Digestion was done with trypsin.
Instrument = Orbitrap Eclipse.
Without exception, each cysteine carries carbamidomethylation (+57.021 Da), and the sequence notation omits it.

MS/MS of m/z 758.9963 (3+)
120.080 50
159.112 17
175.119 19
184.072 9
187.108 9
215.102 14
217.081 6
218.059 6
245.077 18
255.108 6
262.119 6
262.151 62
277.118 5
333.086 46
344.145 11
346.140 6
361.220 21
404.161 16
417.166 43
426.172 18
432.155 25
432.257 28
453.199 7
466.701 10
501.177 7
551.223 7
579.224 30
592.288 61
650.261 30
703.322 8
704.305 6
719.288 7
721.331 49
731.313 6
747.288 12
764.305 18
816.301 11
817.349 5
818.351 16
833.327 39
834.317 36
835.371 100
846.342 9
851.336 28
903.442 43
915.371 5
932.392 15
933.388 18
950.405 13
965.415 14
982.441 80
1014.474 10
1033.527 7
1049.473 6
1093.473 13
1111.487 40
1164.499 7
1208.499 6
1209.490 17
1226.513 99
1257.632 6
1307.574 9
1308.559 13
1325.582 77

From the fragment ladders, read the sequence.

With a charge of 3+, the precursor at m/z 758.9963 amounts to 2273.967 Da as a neutral molecule.

y-ion series, C-terminus onward, starting at 19.018 (water plus a proton):
y1 175.119: +156.101 = R
y2 262.151: +87.032 = S
y3 361.220: +99.069 = V
y4 432.257: +71.037 = A
y5 592.288: +160.031 = C(+57.02)
y6 721.331: +129.043 = E
y7 835.371: +114.040 = N
y8 982.441: +147.070 = F
y9 1111.487: +129.046 = E
y10 1226.513: +115.026 = D
y11 1325.582: +99.069 = V
Remaining mass between the last y ion and MH+: 949.39 = a gap that this step does not resolve

b ladder as read from the N-terminus, with a proton (1.007) as the base:
b2 218.059: +217.052 = possibly C(+57.02) + G (order not shown)
b3 333.086: +115.027 = D
b4 432.155: +99.069 = V
b5 579.224: +147.069 = F
b6 650.261: +71.037 = A
b7 764.305: +114.044 = N
b8 851.336: +87.031 = S
b9 950.405: +99.069 = V
b10 1049.473: +99.068 = V
b11 1164.499: +115.026 = D

Partial sequence: <gap 217.052>DVFANSVVDEFNECAVSR.

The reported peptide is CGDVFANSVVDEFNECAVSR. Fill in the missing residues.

Gap 217.052 -> C(+57.02)G (217.052)
The whole peptide comes to 2273.968 Da, against 2273.967 measured.

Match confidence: secure, 99%
Fragment annotation: 120.08 is immonium F, 159.11 is internal SV-CO, 175.12 is y1+, 187.11 is internal SV, 215.10 is internal DV, 217.08 is internal DE-CO, 218.06 is b2+, 245.08 is internal DE, 262.12 is internal FN, 262.15 is y2+, 277.12 is internal EF, 333.09 is b3+, 344.15 is internal VDE, 361.22 is y3+, 404.16 is a4+, 432.16 is b4+, 432.26 is y4+, 579.22 is b5+, 592.29 is y5+, 650.26 is b6+, 703.32 is y6-H2O+, 704.31 is y6-NH3+, 721.33 is y6+, 764.31 is b7+, 818.35 is y7-NH3+, 833.33 is b8-H2O+, 834.32 is b8-NH3+, 835.37 is y7+, 851.34 is b8+, 932.39 is b9-H2O+, 933.39 is b9-H2O+ isotope, 950.41 is b9+, 965.42 is y8-NH3+, 982.44 is y8+, 1049.47 is b10+, 1093.47 is y9-H2O+, 1111.49 is y9+, 1164.50 is b11+, 1208.50 is y10-H2O+, 1209.49 is y10-NH3+, 1226.51 is y10+, 1307.57 is y11-H2O+, 1308.56 is y11-NH3+, 1325.58 is y11+